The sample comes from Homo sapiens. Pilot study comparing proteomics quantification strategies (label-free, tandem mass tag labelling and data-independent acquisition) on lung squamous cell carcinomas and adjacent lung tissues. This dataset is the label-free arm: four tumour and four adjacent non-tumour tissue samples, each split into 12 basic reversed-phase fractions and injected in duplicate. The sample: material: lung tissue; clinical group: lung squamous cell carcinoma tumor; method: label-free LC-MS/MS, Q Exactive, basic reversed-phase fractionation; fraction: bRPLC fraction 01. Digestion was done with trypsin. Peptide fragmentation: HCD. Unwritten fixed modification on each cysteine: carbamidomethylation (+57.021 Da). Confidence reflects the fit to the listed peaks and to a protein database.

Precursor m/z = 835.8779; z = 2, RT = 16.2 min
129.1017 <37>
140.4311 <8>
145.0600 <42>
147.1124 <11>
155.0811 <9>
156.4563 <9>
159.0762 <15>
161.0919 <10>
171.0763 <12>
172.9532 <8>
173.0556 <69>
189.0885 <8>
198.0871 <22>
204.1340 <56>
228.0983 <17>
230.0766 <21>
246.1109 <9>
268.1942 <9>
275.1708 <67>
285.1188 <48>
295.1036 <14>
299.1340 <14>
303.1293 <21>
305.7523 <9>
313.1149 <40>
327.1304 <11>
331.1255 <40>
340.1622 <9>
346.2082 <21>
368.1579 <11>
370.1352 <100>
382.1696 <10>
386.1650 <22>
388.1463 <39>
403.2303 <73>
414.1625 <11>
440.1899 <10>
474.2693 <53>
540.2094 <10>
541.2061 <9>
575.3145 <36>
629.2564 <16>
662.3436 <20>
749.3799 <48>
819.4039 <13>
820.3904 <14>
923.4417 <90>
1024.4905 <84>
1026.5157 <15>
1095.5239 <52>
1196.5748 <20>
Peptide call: [Carbamyl]-EGTGSTATSSSSTAGAAGK 99%
Chemical formula: C63H107N21O32; Calculated monoisotopic mass: 1669.7391 Da; Error: +1.3 ppm; Cleavages seen: 17 of 18; Organism: Homo sapiens; Order not fixed by the main ion series: none
Peak annotations: {"147.1124": "y(1)", "204.1340": "y(2)", "275.1708": "y(3)", "346.2082": "y(4)", "403.2303": "y(5)", "474.2693": "y(6)", "575.3145": "y(7)", "662.3436": "y(8)", "749.3799": "y(9)", "923.4417": "y(11)", "1024.4905": "y(12)", "1095.5239": "y(13)", "1196.5748": "y(14)", "173.0556": "b(1)", "230.0766": "b(2)", "331.1255": "b(3)", "388.1463": "b(4)", "129.1017": "y(1)-H2O", "313.1149": "b(3)-H2O", "370.1352": "b(4)-H2O", "629.2564": "b(7)-H2O", "145.0600": "a(1)", "303.1293": "a(3)", "159.0762": "int(GT)", "161.0919": "int(ST-CO)", "171.0763": "int(ST-H2O)", "189.0885": "int(ST)"}